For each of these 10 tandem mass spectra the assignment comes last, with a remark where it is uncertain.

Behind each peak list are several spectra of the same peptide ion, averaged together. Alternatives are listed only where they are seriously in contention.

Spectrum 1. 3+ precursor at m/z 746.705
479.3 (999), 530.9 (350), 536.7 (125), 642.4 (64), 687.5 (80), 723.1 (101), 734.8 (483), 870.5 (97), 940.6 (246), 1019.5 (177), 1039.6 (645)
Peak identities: 940.6 = y7, 870.5 = b6, 479.3 = b7^2+ +S, 734.8 = b12^2+, 1019.5 = y8-H2O
Call: (+144.10)-DLSLC(+57.02)HSMIPLGSC(+57.02)TMK(+144.10), probability 0.90
Modified residues: an iTRAQ 4-plex tag on the N-terminus, carbamidomethylation on C5, carbamidomethylation on C14 and an iTRAQ 4-plex tag on K17; Monoisotopic mass: 2237.0920 Da

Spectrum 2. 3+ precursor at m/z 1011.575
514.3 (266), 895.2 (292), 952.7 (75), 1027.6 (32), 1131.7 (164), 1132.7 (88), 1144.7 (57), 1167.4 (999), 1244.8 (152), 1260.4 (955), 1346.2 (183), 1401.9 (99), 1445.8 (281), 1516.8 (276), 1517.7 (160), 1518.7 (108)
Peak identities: 1131.7 = y9, 1244.8 = y10 +L, 1167.4 = y19^2+, 1260.4 = y21^2+ +SV, 514.3 = b4, 1401.9 = b13, 1516.8 = b14 +D, 895.2 = b15^2+ +K(+144.10), 1027.6 = b10-NH3, 1132.7 = y9 iso1, 1517.7 = b14 iso1
Call: (+144.10)-AQGLSVGSSLVEEDK(+144.10)LELATELLAK(+144.10), probability 0.90
Modified residues: an iTRAQ 4-plex tag on the N-terminus, an iTRAQ 4-plex tag on K15 and an iTRAQ 4-plex tag on K25; Monoisotopic mass: 3031.7018 Da; Protein: Phosphoglycerate kinase 1, chloroplastic (PGK1, Q9LD57); Protein positions: 308-332

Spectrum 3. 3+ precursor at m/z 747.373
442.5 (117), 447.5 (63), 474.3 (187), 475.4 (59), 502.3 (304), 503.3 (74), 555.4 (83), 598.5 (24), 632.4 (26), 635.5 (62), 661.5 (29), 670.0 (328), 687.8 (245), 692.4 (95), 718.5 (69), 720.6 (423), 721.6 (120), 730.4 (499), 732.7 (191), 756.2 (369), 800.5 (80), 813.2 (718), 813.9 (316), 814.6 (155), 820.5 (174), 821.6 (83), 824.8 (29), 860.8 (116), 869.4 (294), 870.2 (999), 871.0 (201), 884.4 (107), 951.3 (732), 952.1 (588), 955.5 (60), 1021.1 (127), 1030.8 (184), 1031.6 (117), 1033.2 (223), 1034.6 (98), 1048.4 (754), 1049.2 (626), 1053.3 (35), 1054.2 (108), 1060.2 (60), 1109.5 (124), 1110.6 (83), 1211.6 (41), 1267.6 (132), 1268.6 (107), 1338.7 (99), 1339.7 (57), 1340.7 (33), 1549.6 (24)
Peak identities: 447.5 = y2 +K(+144.10)R, 820.5 = y5 +EMI, 1109.5 = y7 +C(+57.02)E, 555.4 = y7^2+, 1267.6 = y9 +GT, 1338.7 = y10 +A, 670.0 = y10^2+, 720.6 = y11^2+ +T, 756.2 = y12^2+ +A, 813.2 = y13^2+ +N(+0.98), 870.2 = y14^2+ +L, 951.3 = y15^2+ +Y, 502.3 = b3 +(+144.10)-GHY, 730.4 = b5 +LN(+0.98), 1549.6 = b13, 884.4 = b7-H2O, 955.5 = b8-H2O, 474.3 = a3, 503.3 = b3 iso1, 821.6 = y5 iso1, 1110.6 = y7 iso1, 1268.6 = y9 iso1, 1339.7 = y10 iso1
Call: (+144.10)-GHYLN(+0.98)ATAGTC(+57.02)EEMIK(+144.10)R, probability 0.99
Modified residues: an iTRAQ 4-plex tag on the N-terminus, deamidation on N5, carbamidomethylation on C11 and an iTRAQ 4-plex tag on K16; Monoisotopic mass: 2239.0969 Da

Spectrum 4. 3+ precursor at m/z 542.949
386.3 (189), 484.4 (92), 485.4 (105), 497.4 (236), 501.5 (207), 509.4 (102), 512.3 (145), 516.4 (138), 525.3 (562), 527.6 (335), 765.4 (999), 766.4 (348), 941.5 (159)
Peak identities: 765.4 = b6, 516.4 = y3-H2O, 766.4 = b6 iso1
Call: (+144.10)-DAYVGDEAQSK(+144.10)R, probability 0.60; else another sequence or form, probability 0.40

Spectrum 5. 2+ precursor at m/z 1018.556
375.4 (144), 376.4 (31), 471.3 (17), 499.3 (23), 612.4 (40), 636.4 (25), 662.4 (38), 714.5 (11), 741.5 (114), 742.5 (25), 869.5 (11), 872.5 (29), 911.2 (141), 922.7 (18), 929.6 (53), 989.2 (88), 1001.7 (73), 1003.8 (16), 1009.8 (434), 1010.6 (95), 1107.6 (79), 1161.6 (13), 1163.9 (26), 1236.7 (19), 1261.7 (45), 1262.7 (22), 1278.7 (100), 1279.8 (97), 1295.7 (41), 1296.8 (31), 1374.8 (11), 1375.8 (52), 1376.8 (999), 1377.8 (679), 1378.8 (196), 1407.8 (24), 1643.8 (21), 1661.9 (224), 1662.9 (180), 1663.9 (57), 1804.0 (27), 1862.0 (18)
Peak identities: 375.4 = y3 +LSR, 872.5 = y8, 929.6 = y9 +G, 1295.7 = y12 +PLR, 911.2 = y16^2+, 499.3 = b3 +(+144.10)-APW, 612.4 = b4 +L, 741.5 = b5 +E, 1107.6 = b8 +PLR, 1261.7 = b10 +GP, 1376.8 = b11 +N(+0.98), 1661.9 = b14 +GLD, 1862.0 = b16 +LS, 1278.7 = y12-NH3, 1407.8 = y13-NH3, 1804.0 = y16-NH3, 1643.8 = b14-H2O, 471.3 = a3, 1009.8 = prec-H2O^2+, 376.4 = y3 iso1, 742.5 = b5 iso1, 1262.7 = b10 iso1, 1279.8 = y12-NH3 iso1, 1296.8 = y12 iso1, 1377.8 = b11 iso1, 1662.9 = b14 iso1
Call: (+144.10)-APWLEPLRGPN(+0.98)GLDLSR, probability 0.99
Modified residues: an iTRAQ 4-plex tag on the N-terminus and deamidation on N11; Monoisotopic mass: 2035.0973 Da; Protein: Photosystem II CP43 reaction center protein (psbC, P56778); Protein positions: 363-379

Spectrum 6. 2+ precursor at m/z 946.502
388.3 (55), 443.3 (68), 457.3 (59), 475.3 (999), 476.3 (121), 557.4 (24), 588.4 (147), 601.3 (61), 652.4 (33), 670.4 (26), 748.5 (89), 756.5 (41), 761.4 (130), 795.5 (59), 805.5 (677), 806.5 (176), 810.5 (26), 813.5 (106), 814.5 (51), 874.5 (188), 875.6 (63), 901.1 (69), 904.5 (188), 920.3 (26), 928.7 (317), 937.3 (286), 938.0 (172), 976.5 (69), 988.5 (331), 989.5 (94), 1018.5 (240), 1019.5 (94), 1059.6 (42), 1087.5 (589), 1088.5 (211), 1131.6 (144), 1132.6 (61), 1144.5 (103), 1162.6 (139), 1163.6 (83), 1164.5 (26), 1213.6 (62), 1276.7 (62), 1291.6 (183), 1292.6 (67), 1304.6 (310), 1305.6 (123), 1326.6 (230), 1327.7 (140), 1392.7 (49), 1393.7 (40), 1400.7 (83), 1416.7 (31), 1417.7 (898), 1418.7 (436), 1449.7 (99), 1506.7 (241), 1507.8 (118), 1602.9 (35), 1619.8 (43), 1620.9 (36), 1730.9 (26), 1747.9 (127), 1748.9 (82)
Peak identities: 475.3 = y3 +PSK(+144.10), 588.4 = y4 +I, 748.5 = y5 +C(+57.02), 805.5 = y6 +G, 904.5 = y7 +V, 1018.5 = y8 +N, 1131.6 = y9 +L, 1291.6 = y10 +C(+57.02), 1392.7 = y11 +T, 1449.7 = y12 +G, 1506.7 = y13 +G, 1619.8 = y14 +L, 810.5 = y14^2+, 443.3 = b4, 601.3 = b6 +GT, 761.4 = b7 +C(+57.02), 874.5 = b8 +L, 988.5 = b9 +N, 1087.5 = b10 +V, 1144.5 = b11 +G, 1304.6 = b12 +C(+57.02), 1417.7 = b13 +I, 457.3 = y3-H2O, 557.4 = y9-H2O^2+, 1602.9 = y14-NH3, 1400.7 = b13-NH3, 1059.6 = a10, 1276.7 = a12, 937.3 = prec-H2O^2+, 476.3 = y3 iso1, 806.5 = y6 iso1, 875.6 = b8 iso1, 989.5 = b9 iso1, 1019.5 = y8 iso1, 1088.5 = b10 iso1, 1132.6 = y9 iso1, 1292.6 = y10 iso1, 1305.6 = b12 iso1, 1393.7 = y11 iso1, 1418.7 = b13 iso1, 1507.8 = y13 iso1, 1620.9 = y14 iso1
Call: (+144.10)-GALGGTC(+57.02)LNVGC(+57.02)IPSK(+144.10), probability 0.99
Modified residues: an iTRAQ 4-plex tag on the N-terminus, carbamidomethylation on C7, carbamidomethylation on C12 and an iTRAQ 4-plex tag on K16; Monoisotopic mass: 1890.9899 Da

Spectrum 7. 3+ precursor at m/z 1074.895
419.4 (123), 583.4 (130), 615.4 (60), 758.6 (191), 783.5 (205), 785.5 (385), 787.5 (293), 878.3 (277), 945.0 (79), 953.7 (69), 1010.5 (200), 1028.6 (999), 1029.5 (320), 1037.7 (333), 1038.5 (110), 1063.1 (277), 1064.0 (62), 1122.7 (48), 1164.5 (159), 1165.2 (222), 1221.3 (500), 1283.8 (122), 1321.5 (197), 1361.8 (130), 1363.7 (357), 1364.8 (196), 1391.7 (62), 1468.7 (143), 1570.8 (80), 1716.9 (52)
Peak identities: 419.4 = y3 +GAK(+144.10), 1468.7 = y14, 785.5 = y15^2+ +T, 1716.9 = y16 +F, 945.0 = y18^2+ +GD, 1037.7 = y20^2+ +QG, 758.6 = b4, 1391.7 = b10, 878.3 = b13^2+ +DFT, 1028.6 = b16^2+ +EGN(+0.98), 1164.5 = b20^2+, 1221.3 = b21^2+ +I, 1321.5 = b23^2+ +SI, 615.4 = a3
Call: (+144.10)-IIK(+144.10)DFMIQGGDFTEGN(+0.98)GTGGISIYGAK(+144.10), probability 0.85; else another sequence or form, probability 0.15
Modified residues: an iTRAQ 4-plex tag on the N-terminus, an iTRAQ 4-plex tag on K3, deamidation on N16 and an iTRAQ 4-plex tag on K27; Monoisotopic mass: 3221.6644 Da; Protein: Peptidyl-prolyl cis-trans isomerase CYP20-3, chloroplastic (CYP20-3, P34791); Protein positions: 147-173

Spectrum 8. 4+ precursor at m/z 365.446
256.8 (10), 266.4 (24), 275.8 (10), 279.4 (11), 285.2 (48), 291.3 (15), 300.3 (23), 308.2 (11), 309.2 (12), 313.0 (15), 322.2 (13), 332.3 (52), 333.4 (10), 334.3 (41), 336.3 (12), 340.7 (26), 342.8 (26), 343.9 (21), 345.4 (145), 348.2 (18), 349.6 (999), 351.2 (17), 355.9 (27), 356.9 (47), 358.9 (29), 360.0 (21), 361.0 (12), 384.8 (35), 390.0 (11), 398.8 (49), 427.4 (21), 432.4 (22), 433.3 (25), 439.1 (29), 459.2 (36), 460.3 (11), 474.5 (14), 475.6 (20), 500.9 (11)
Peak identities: 459.2 = y3 +HFR, 460.3 = y3 iso1
Call: (+144.10)-QK(+144.10)NHGM(+15.99)HFR, probability 0.90
Modified residues: an iTRAQ 4-plex tag on the N-terminus, an iTRAQ 4-plex tag on K2 and oxidation on M6; Monoisotopic mass: 1457.7554 Da; Protein: Ribulose bisphosphate carboxylase large chain (rbcL, O03042); Protein positions: 304-312

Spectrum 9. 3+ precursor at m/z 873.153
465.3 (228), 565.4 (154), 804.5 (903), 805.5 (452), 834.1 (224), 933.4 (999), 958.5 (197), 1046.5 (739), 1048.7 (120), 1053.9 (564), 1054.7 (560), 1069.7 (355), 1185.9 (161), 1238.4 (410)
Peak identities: 804.5 = y8, 933.4 = y9 +E, 1046.5 = y10 +L, 958.5 = b8, 465.3 = y5-H2O, 834.1 = b13-H2O^2+, 805.5 = y8 iso1
Call: (+144.10)-TNFGIGHSIK(+144.10)DLLEAHIPPGGR, probability 0.60; else another sequence or form, probability 0.40

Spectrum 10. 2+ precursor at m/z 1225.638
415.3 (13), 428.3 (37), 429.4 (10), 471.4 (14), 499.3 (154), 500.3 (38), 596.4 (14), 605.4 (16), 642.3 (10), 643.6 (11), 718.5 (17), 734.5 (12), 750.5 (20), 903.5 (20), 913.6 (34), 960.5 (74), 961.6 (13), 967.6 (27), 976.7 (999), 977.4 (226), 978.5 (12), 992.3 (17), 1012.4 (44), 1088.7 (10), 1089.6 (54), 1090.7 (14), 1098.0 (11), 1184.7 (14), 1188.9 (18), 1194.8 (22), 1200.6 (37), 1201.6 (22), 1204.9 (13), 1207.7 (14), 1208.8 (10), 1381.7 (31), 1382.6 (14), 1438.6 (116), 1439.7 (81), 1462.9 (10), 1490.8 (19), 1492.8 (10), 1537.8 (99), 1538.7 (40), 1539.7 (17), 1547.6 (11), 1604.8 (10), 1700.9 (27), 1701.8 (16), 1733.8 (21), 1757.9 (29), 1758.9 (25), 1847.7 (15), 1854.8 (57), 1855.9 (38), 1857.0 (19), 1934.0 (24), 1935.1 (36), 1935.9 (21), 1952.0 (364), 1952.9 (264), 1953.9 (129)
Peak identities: 605.4 = y5, 903.5 = y8 +GQL, 960.5 = y9 +G, 1089.6 = y10 +E, 1381.7 = y12 +YE, 1438.6 = y13 +G, 1537.8 = y14 +V, 1700.9 = y15 +Y, 1757.9 = y16 +G, 1854.8 = y17 +P, 1952.0 = y18 +P, 976.7 = y18^2+, 428.3 = b3 +(+144.10)-LIG, 499.3 = b4 +A, 913.6 = b8, 1490.8 = b13, 1604.8 = b15 +GG, 1200.6 = y11-H2O, 1934.0 = y18-H2O, 1935.1 = y18-NH3, 967.6 = y18-H2O^2+, 429.4 = b3 iso1, 500.3 = b4 iso1, 961.6 = y9 iso1, 1090.7 = y10 iso1, 1382.6 = y12 iso1, 1439.7 = y13 iso1, 1538.7 = y14 iso1, 1701.8 = y15 iso1, 1758.9 = y16 iso1, 1855.9 = y17 iso1, 1935.9 = y18-NH3 iso1, 1952.9 = y18 iso1
Call: (+144.10)-LIGAPPGYVGYEEGGQLTETVR, probability 0.99
Modified residues: an iTRAQ 4-plex tag on the N-terminus; Monoisotopic mass: 2449.2611 Da; Protein: Chaperone protein ClpB3, chloroplastic (CLPB3, Q9LF37); Protein positions: 726-747

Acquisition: Species: Arabidopsis thaliana. Fragmented using CID. MS2 resolution: low (0.5 m/z tolerance).